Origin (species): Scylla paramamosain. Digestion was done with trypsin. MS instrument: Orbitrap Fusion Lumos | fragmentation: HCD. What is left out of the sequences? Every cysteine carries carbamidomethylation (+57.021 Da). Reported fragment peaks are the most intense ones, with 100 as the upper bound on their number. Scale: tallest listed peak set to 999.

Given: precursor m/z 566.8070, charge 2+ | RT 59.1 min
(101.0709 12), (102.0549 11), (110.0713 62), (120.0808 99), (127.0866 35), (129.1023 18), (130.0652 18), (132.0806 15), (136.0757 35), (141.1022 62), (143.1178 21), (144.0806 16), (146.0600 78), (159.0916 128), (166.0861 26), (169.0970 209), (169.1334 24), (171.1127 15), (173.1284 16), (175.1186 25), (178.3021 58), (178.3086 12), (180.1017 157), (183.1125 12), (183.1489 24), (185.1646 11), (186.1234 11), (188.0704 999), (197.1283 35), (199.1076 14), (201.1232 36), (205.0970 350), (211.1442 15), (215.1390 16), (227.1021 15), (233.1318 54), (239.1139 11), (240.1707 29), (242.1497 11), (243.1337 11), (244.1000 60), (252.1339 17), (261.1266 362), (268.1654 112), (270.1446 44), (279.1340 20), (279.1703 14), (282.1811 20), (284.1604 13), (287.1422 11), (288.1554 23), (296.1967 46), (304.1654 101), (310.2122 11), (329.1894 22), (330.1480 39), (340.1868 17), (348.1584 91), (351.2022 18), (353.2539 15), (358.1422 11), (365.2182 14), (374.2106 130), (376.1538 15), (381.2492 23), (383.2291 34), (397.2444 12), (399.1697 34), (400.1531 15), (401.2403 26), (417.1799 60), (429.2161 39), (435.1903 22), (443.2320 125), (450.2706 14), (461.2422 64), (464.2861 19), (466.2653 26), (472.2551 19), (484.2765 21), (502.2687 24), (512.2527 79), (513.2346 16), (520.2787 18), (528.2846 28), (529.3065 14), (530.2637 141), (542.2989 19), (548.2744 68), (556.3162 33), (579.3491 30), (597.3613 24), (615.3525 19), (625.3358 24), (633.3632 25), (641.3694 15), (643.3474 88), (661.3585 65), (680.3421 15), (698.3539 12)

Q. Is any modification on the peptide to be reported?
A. Yes. Modification entry: oxidation on M2.

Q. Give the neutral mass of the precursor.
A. The expression (m/z − 1.00728) × 2 evaluates to 1131.599 Da.

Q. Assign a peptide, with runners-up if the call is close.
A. IM[+15.9949]ISSIPAVW, probability 0.99

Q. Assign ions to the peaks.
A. imm W (159.0916), b2-CH4SO (197.1283), y1 (205.0970), a2 (233.1318), b2 (261.1266), int PAV (268.1654), int ISS-H2O (270.1446), int IPA (282.1811), int ISS (288.1554), y2 (304.1654), b3-CH4SO (310.2122), int M[+15.9949]IS-H2O (330.1480), int M[+15.9949]IS (348.1584), b3 (374.2106), int IPAV (381.2492), b4-CH4SO (397.2444), int ISSI (401.2403), int M[+15.9949]ISS (435.1903), b4-H2O (443.2320), b4 (461.2422), y4 (472.2551), b5-CH4SO (484.2765), a5 (520.2787), b5-H2O (530.2637), b5 (548.2744), b6-CH4SO (597.3613), a6 (633.3632), b6-H2O (643.3474), b6 (661.3585)

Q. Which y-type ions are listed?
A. y1, y2 and y4.

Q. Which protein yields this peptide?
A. Uncharacterized protein (D2DSY8), residues 70 to 79.